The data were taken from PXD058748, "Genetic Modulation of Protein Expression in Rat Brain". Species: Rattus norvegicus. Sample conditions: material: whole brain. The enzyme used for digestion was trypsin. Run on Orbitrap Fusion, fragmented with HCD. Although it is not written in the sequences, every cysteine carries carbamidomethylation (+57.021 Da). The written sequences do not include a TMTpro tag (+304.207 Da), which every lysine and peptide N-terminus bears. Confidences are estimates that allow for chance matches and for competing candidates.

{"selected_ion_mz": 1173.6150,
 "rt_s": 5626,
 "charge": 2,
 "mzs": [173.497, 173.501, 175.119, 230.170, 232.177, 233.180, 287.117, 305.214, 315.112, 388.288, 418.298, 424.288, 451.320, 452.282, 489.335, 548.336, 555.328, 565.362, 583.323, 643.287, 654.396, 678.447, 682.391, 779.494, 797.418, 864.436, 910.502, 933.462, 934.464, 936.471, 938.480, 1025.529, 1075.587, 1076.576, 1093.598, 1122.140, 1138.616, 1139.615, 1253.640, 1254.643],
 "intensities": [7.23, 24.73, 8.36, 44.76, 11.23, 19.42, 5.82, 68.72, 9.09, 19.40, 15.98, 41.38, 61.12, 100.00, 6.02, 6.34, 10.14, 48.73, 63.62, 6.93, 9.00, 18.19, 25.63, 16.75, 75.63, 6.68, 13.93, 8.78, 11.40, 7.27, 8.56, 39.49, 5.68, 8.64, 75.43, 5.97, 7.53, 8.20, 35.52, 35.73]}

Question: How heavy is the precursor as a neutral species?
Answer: A neutral mass of 2345.215 Da follows from (m/z − 1.00728) × 2.

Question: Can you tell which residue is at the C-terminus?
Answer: Residue: lysine (K).

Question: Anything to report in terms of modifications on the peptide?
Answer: No reportable modification.

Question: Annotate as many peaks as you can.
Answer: 305.214 (cleaved tag) | 315.112 (internal PGC) | 424.288 (a(1)) | 451.320 (y(1)) | 452.282 (b(1)) | 548.336 (y(2)-NH3) | 555.328 (a(2)) | 565.362 (y(2)) | 583.323 (b(2)) | 643.287 (internal PGCTLN) | 654.396 (a(3)) | 678.447 (y(3)) | 682.391 (b(3)) | 779.494 (y(4)) | 797.418 (b(4)) | 910.502 (b(5)) | 1025.529 (b(6)) | 1075.587 (y(7)-H2O) | 1076.576 (y(7)-NH3) | 1093.598 (y(7)) | 1138.616 (b(7)) | 1139.615 (b(7) 13C) | 1253.640 (b(8)) | 1254.643 (b(8) 13C)

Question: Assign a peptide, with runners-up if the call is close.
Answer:
#1 FMVDIDLDPGCTLNK (0.99)

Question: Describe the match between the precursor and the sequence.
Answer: The calculated m/z equals 1173.6201; accordingly, the error equals -4.3 ppm.

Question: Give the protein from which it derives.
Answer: Threonine--tRNA ligase 1, cytoplasmic (Tars1, Q5XHY5), residues 618 to 632 (shared; other genes: 1).

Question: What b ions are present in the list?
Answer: b1, b2, b3, b4, b5, b6, b7 and b8.